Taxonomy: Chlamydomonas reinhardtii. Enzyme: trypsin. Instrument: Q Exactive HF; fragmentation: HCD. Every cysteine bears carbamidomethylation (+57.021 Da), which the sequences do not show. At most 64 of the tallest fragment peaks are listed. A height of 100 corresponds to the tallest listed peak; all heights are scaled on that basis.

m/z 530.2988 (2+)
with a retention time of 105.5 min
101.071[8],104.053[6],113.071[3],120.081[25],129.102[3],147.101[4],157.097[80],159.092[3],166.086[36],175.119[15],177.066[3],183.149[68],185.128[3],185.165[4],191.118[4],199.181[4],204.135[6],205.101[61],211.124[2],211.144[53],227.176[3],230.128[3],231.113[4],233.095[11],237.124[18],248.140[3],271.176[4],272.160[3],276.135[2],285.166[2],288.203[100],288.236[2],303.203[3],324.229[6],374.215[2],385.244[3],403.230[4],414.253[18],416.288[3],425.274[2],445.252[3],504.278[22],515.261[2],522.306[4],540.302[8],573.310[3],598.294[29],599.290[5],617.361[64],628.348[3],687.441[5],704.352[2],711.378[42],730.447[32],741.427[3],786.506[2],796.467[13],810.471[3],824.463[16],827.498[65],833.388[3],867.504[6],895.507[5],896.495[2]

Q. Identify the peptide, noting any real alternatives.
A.
1. TMPLITDLR (confidence 0.99)

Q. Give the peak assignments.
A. imm(M) (104.053) | y1 (175.119) | internal PL-CO (183.149) | internal LI-CO (199.181) | a2 (205.101) | internal PL (211.144) | internal LI (227.176) | b2 (233.095) | y2-NH3 (271.176) | y2 (288.203) | internal PLI (324.229) | y3 (403.230) | y7^2+ (414.253) | internal PLIT (425.274) | y4 (504.278) | internal PLITD (540.302) | y5 (617.361) | y6 (730.447) | y7-NH3 (810.471) | y7 (827.498)

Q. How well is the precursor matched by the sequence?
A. Calculated m/z 530.2970 implies an error of +3.4 ppm.

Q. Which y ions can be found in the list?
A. y1, y2, y3, y4, y5, y6 and y7.